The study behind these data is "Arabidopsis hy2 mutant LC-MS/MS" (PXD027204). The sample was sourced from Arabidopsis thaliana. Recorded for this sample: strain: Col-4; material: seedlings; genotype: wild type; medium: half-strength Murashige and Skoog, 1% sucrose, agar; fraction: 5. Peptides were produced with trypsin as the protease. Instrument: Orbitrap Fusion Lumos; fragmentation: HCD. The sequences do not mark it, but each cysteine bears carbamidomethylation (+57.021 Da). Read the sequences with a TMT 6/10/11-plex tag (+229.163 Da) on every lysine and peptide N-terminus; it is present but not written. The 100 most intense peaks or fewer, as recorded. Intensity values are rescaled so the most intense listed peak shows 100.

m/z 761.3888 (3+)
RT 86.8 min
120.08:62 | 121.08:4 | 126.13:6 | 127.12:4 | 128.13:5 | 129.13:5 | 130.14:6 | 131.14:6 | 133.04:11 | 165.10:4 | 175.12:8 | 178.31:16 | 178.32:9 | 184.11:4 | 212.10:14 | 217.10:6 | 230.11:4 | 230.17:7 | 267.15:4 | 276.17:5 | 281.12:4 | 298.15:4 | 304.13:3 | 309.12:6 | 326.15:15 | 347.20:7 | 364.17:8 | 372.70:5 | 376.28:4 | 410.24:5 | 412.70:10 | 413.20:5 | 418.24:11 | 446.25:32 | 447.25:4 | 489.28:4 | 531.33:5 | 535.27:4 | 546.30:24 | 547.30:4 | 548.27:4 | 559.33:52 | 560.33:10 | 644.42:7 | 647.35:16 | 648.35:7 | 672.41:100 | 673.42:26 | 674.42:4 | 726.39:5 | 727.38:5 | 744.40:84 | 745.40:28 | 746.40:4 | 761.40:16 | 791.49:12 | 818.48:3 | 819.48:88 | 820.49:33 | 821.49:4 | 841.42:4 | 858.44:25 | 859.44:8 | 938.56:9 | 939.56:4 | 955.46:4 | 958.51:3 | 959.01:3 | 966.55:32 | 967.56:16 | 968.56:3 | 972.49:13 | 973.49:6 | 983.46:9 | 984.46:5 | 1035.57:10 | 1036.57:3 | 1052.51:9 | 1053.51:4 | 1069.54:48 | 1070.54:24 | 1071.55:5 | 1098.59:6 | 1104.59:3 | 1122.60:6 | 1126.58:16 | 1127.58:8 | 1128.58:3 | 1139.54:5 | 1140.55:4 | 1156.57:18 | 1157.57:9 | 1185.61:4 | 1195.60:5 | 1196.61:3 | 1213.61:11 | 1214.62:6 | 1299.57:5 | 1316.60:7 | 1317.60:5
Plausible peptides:
#1 TDIIFFCSPNNPTGAAATR	99%
Monoisotopic mass: 2281.1364 Da | Mass error: +3.6 ppm | Share of listed intensity explained: 88% | Bonds covered: 17 of 18 | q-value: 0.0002 | Protein's organism: Arabidopsis thaliana | Precursor neutral mass: 2281.145 Da | Residues whose order the peaks leave open: T1-D2
What each peak is: imm F (120.08); imm F M+1 (121.08); tag reporter (126.13); tag reporter (127.12); tag reporter (128.13); tag reporter (129.13); tag reporter (130.14); tag reporter (131.14); imm C(cam) (133.04); y3-18^2 (165.10); y1 (175.12); int(PN-28) (184.11); int(PN) (212.10); int(TGA) (230.11); tag ion (230.17); y2 (276.17); int(PNN) (326.15); y3 (347.20); y8^2 (372.70); y4 (418.24); b2 (446.25); b2 M+1 (447.25); y5 (489.28); a3 (531.33); y11^2 (535.27); y6 (546.30); y6 M+1 (547.30); b3 (559.33); b3 M+1 (560.33); a4 (644.42); y7 (647.35); y7 M+1 (648.35); b4 (672.41); b4 M+1 (673.42); b4 M+2 (674.42); y8-18 (726.39); y8-17 (727.38); y8 (744.40); y8 M+1 (745.40); y8 M+2 (746.40); a5 (791.49); b5 (819.48); b5 M+1 (820.49); b5 M+2 (821.49); y9-17 (841.42); y9 (858.44); y9 M+1 (859.44); a6 (938.56); a6 M+1 (939.56); y10-17 (955.46); b6 (966.55); b6 M+1 (967.56); b6 M+2 (968.56); y10 (972.49); y10 M+1 (973.49); y11-17 (1052.51); y11-17 M+1 (1053.51); y11 (1069.54); y11 M+1 (1070.54); y11 M+2 (1071.55); a7 (1098.59); b7 (1126.58); b7 M+1 (1127.58); b7 M+2 (1128.58); y12-17 (1139.54); y12-17 M+1 (1140.55); y12 (1156.57); y12 M+1 (1157.57); a8 (1185.61); b8-18 (1195.60); b8-18 M+1 (1196.61); b8 (1213.61); b8 M+1 (1214.62); y13-17 (1299.57); y13 (1316.60); y13 M+1 (1317.60)